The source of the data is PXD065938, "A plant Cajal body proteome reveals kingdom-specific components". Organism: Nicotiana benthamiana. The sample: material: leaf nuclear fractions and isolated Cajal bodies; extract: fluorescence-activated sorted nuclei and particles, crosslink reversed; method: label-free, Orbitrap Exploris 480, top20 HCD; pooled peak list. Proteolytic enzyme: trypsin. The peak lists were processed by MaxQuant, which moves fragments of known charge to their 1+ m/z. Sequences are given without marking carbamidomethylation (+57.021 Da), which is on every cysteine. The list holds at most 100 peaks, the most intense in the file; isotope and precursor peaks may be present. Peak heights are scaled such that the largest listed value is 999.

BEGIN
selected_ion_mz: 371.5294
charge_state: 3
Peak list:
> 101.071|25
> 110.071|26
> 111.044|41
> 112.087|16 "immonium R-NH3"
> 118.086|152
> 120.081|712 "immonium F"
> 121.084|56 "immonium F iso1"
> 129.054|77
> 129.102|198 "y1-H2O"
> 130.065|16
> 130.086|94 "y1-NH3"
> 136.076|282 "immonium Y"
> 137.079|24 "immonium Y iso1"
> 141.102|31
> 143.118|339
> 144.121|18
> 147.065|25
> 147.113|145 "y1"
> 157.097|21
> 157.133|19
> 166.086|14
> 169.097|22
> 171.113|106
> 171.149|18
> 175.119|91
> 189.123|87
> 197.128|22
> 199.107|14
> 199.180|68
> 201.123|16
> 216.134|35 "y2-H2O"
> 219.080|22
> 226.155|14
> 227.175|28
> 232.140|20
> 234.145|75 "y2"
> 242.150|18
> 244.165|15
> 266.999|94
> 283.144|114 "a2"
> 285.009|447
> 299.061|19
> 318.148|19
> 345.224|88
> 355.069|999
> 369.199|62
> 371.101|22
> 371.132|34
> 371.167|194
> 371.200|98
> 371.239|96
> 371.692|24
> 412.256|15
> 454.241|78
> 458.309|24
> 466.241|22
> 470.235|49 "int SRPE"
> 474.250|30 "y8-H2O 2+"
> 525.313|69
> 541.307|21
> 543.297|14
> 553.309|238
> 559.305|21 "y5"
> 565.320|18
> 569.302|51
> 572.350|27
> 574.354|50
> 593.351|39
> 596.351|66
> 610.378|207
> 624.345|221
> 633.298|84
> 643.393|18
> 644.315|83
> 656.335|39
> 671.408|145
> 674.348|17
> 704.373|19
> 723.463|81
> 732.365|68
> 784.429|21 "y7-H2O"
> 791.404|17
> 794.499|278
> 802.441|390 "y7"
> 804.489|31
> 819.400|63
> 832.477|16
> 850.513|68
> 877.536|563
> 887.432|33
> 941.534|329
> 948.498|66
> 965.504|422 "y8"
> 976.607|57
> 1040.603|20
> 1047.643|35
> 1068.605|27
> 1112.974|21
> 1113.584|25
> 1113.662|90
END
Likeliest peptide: FYSRPEVSK
Probability: 98%
Mods: none; Chemical formula: C51H77N13O15; Mass error: +0.1 ppm; Bonds covered: 5 of 8